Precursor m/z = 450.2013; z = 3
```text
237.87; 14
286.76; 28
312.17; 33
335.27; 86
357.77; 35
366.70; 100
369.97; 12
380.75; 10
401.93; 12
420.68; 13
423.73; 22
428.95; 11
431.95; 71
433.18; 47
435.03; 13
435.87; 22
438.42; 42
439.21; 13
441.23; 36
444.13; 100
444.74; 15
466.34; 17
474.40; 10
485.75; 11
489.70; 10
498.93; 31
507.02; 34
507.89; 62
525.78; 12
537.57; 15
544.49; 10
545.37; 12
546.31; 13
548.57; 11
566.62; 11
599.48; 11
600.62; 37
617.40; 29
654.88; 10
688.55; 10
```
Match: TRC[+57.0215]GPC[+57.0215]NTFVH
How sure: fairly confident
PTMs: carbamidomethylation on C3 and carbamidomethylation on C6; Chemical formula: C55H85N19O17S2; Monoisotopic mass: 1347.5812 Da; Explained intensity: 20%
Ion assignments:
b5 2+	286.76
b6 2+	366.70
b7 2+	423.73
y8 2+	466.34
b8 2+	474.40
y9 2+	546.31
y5	617.40

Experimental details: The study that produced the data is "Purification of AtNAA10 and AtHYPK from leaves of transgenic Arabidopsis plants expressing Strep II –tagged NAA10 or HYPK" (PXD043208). Derived from Arabidopsis thaliana. Digestion: trypsin. For these measurements the instrument was Q Exactive HF and fragmentation was done by CID. The fragment scans are low resolution (about ±0.5 m/z).